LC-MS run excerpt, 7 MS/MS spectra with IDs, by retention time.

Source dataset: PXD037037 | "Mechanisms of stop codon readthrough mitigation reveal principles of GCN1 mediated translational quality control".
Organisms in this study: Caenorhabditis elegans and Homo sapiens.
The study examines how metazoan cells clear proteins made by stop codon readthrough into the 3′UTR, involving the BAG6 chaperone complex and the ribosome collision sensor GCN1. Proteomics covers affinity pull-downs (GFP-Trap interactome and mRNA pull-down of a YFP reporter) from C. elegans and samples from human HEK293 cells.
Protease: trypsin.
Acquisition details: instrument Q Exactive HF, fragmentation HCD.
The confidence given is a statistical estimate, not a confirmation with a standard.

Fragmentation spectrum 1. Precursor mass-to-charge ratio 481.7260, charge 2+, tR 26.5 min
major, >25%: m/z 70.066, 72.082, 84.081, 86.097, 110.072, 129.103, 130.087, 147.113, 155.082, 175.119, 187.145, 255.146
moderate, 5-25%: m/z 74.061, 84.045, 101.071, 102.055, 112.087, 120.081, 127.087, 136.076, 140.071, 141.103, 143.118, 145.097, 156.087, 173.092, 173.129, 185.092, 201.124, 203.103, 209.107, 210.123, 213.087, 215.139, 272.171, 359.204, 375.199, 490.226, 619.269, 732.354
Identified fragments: 175.119: y(1) +R, 375.199: y(3) +AE, 490.226: y(4) +D, 619.269: y(5) +E, 732.354: y(6) +L, 213.087: b(2)-18, 102.055: a(1), 203.103: a(2), 74.061: Imm-T, 84.045: Imm-E-18, 86.097: Imm-L/I, 112.087: Imm-R-17
Rank 1: ETLEDAER (prob. 99%)
Theoretical neutral mass: 961.4353 Da
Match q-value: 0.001

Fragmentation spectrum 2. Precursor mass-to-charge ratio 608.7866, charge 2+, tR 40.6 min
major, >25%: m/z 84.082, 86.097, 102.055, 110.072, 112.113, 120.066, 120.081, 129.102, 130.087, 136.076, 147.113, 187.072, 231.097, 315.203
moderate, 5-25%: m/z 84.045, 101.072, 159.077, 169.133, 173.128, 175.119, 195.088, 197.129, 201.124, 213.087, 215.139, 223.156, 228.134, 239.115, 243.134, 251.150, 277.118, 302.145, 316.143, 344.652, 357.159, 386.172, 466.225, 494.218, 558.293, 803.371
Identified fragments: 147.113: y(1) +K, 315.203: y(3) +PA, 558.293: y(6) +GAD, 803.371: y(8) +NM, 466.225: y(9)^2 +Q, 187.072: b(2) +DA, 129.102: y(1)-18, 130.087: y(1)-17, 201.124: y(2)-17, 159.077: a(2), 84.045: Imm-Q-17, 84.082: Imm-K-17, 101.072: Imm-Q
Rank 1: DAVQNMGADPAK (prob. 99%)
Theoretical neutral mass: 1215.5554 Da
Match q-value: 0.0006

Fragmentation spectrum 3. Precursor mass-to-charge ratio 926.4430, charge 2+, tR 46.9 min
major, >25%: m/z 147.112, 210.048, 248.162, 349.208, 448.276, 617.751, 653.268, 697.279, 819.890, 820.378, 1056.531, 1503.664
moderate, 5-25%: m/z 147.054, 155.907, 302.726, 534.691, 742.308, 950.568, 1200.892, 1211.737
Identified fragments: 147.112: y(1) +K, 248.162: y(2) +T, 349.208: y(3) +T, 448.276: y(4) +V, 1056.531: y(10), 697.279: b(6), 617.751: b(11)^2, 653.268: b(12)^2 +A, 1503.664: b(14) +VV
Rank 1: LDDSEHVHDADAVVTTK (prob. 99%)
Theoretical neutral mass: 1850.8646 Da
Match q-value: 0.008

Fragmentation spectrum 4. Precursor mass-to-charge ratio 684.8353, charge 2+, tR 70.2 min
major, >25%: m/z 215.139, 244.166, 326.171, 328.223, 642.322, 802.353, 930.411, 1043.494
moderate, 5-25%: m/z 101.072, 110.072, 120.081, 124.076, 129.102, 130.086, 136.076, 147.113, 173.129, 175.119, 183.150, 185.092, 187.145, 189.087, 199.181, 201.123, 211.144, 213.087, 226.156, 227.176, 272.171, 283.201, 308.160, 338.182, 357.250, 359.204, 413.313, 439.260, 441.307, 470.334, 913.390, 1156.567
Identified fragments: 175.119: y(1) +R, 272.171: y(2) +P, 359.204: y(3) +S, 642.322: y(6) +PGE, 802.353: y(7) +C(+57.02), 930.411: y(8) +Q, 1043.494: y(9) +L, 213.087: b(2) +DP, 326.171: b(3) +L, 439.260: b(4) +L, 913.390: y(8)-17, 308.160: b(3)-18, 185.092: a(2), 101.072: Imm-Q
Rank 1: DPLLQC(+57.02)PGESPR (prob. 99%)
Theoretical neutral mass: 1367.6503 Da
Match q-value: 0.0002

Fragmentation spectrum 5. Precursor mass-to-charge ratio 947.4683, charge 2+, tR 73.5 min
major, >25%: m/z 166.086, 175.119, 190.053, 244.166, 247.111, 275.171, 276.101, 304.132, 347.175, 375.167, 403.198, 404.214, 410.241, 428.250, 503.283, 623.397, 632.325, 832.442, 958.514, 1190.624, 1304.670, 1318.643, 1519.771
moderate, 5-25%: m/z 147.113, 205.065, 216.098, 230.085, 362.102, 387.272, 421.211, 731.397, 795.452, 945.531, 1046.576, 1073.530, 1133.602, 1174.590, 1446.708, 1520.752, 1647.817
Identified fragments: 147.113: y(1) +K, 275.171: y(3) +GA, 404.214: y(4) +E, 503.283: y(5) +V, 632.325: y(6) +E, 731.397: y(7) +V, 832.442: y(8) +T, 945.531: y(9) +I, 1046.576: y(10) +T, 1133.602: y(11) +S, 1190.624: y(12) +G, 1304.670: y(13) +N, 1519.771: y(15) +SQ, 1647.817: y(17) +GA, 247.111: b(2) +VM(+15.99), 304.132: b(3) +G, 375.167: b(4) +A, 347.175: a(4), 205.065: internal-M(+15.99)G, 216.098: internal-SQ, 276.101: internal-M(+15.99)GA
Rank 1: VM(+15.99)GASQNGSTITVEVEGAK (prob. 99%)
Theoretical neutral mass: 1892.9150 Da
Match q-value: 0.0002

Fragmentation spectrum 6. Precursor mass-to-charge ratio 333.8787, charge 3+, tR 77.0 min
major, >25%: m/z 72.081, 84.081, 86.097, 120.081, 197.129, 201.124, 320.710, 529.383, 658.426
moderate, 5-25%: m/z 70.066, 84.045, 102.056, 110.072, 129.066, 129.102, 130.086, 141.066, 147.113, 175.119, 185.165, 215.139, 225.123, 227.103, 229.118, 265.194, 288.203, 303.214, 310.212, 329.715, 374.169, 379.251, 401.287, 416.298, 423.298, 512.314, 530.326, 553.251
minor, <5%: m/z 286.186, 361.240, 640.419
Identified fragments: 147.113: y(1) +K, 303.214: y(2) +R, 416.298: y(3) +L, 529.383: y(4) +L, 265.194: y(4)^2, 658.426: y(5) +E, 329.715: y(5)^2, 379.251: y(6)^2 +V, 129.102: y(1)-18, 130.086: y(1)-17, 286.186: y(2)-17, 640.419: y(5)-18, 320.710: y(5)-18^2, 225.123: b(2)-18, 102.056: a(1), 215.139: a(2), 201.124: internal-VE-28, 229.118: internal-VE, 72.081: Imm-V, 84.045: Imm-E-18, 84.081: Imm-K-17, 86.097: Imm-L/I
Rank 1: ELVELLRK (prob. 99%)
Theoretical neutral mass: 998.6124 Da
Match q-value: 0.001

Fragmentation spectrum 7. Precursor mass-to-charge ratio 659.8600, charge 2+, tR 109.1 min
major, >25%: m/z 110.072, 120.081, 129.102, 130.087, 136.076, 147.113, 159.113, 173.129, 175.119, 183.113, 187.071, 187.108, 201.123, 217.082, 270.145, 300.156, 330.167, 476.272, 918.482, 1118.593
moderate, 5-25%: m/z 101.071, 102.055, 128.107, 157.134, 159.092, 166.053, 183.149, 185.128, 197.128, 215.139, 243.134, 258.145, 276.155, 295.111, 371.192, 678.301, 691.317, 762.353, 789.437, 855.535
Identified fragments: 147.113: y(1) +K, 276.155: y(2) +E, 476.272: y(4) +SL, 789.437: y(7) +EAI, 918.482: y(8) +E, 1118.593: y(10) +SL, 201.123: b(2) +VT, 129.102: y(1)-18, 130.087: y(1)-17, 258.145: y(2)-18, 183.113: b(2)-18, 270.145: b(3)-18, 173.129: a(2), 330.167: internal-SLE, 102.055: Imm-E
Rank 1: VTSLEEAISLEK (prob. 99%)
Theoretical neutral mass: 1317.7028 Da
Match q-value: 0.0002